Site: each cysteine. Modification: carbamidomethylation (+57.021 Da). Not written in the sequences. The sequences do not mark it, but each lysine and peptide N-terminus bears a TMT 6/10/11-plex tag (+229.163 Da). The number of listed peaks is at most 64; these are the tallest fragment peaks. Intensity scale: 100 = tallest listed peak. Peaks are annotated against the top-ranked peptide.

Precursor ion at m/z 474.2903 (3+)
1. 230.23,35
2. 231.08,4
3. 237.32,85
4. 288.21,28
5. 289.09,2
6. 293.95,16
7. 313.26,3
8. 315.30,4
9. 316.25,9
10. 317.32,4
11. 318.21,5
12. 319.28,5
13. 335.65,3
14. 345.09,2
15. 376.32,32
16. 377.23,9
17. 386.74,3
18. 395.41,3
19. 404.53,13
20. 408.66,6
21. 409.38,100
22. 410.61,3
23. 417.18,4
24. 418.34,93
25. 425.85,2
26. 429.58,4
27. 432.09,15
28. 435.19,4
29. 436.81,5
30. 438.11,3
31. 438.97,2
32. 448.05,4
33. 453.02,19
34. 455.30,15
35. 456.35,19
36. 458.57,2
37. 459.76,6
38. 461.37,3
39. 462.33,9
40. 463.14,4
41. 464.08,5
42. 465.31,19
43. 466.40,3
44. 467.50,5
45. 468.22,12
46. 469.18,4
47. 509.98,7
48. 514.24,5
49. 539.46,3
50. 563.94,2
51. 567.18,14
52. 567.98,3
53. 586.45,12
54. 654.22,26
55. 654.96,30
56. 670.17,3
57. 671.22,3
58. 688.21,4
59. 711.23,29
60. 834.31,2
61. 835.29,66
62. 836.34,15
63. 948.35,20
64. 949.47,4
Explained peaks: [(376.32, "y1"), (237.32, "y2^2"), (586.45, "y3"), (293.95, "y3^2"), (539.46, "y8^2"), (514.24, "b3"), (688.21, "b5"), (835.29, "b6"), (418.34, "b6^2"), (948.35, "b7"), (455.30, "y2-18"), (456.35, "y2-17"), (409.38, "b6-18^2"), (316.25, "a1"), (468.22, "precursor-18^3"), (377.23, "y1 M+1"), (836.34, "b6 M+1"), (949.47, "b7 M+1")]
Matches: {"NAVSSFLPK": "secure"}
Modifications: only the fixed ones
Monoisotopic mass: 1419.8491 Da
Error: -0.1 ppm
Intensity explained: 59%
Order not fixed by the main ion series: A2-V3

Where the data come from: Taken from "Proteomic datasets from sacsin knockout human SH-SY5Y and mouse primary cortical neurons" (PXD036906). Material from Mus musculus was analysed. Proteolytic enzyme: trypsin. The data were collected using CID fragmentation. Fragment masses are of low resolution, good to about 0.5 m/z.